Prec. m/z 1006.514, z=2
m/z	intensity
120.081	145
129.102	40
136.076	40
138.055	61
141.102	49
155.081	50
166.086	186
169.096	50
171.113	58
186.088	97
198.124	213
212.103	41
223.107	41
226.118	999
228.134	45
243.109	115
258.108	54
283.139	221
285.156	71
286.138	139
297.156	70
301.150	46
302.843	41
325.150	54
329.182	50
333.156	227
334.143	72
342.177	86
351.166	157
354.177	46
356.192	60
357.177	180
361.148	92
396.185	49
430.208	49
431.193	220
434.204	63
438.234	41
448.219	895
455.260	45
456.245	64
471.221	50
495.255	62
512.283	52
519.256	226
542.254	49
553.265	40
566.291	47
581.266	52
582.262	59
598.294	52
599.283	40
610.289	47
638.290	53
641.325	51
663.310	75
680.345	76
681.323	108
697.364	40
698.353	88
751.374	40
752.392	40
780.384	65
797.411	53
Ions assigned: imm F = 120.081, internal AP-CO = 141.102, y1+ = 166.086, internal AP = 169.096, b2+ = 171.113, internal NA = 186.088, internal PQ-CO = 198.124, y2+ = 223.107, internal PQ = 226.118, internal QV = 228.134, internal NQ = 243.109, internal ADA = 258.108, internal PQG = 283.139, internal AVN = 285.156, b3+ = 286.138, internal APQ = 297.156, a4+ = 329.182, y3-H2O+ = 333.156, y3-NH3+ = 334.143, internal NQV = 342.177, y3+ = 351.166, internal APQG = 354.177, internal AVNA = 356.192, b4+ = 357.177, y4-H2O+ = 430.208, y4-NH3+ = 431.193, b5-H2O+ = 438.234, y4+ = 448.219, b5+ = 456.245, y5+ = 519.256, b6-NH3+ = 553.265, b7+ = 641.325, b8-NH3+ = 681.323, b8+ = 698.353, b9-NH3+ = 780.384, b9+ = 797.411
Peptide: VADAVNAGVLGNANQVAPQGF (confidence 99%)
Modifications: none | Calculated mass: 2011.0123 Da | Explained intensity: 79% | Cleavages seen: 12 of 20 | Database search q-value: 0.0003 | Specificity: one end was not made by the enzyme

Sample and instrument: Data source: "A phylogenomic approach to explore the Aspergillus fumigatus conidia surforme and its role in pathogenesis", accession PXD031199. Sample details: material: conidial surface peptides (trypsin shaving); medium: potato dextrose agar. The protein sample was treated with trypsin for digestion. Measured on Q Exactive HF.